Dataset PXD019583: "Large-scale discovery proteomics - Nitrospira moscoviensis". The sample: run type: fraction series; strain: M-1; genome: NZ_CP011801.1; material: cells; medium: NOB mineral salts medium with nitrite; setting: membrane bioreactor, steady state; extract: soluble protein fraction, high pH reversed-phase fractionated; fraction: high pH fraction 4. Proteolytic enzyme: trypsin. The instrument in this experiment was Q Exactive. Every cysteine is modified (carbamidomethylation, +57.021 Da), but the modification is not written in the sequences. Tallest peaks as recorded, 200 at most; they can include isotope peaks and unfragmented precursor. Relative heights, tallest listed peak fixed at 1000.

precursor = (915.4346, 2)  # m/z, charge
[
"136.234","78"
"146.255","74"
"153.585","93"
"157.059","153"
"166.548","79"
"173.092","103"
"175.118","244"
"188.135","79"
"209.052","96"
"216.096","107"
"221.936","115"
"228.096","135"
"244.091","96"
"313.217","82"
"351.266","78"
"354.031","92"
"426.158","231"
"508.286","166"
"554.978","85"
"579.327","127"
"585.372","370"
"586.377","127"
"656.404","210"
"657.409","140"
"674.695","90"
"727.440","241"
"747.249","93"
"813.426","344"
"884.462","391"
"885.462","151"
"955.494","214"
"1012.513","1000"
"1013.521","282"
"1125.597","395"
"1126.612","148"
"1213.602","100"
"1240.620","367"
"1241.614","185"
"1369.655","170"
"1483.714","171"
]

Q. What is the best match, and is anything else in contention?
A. {"SSATNEDLGAASFAGLYR": "99%"}

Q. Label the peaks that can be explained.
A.
175.118 → y1
508.286 → y4
579.327 → y5
813.426 → y7
884.462 → y8
955.494 → y9
1012.513 → y10
1125.597 → y11
1240.620 → y12
1369.655 → y13
1483.714 → y14
157.059 → b2-18
228.096 → b3-18
173.092 → int AT
216.096 → int TN
244.091 → int NE
885.462 → y8+i
1013.521 → y10+i
1241.614 → y12+i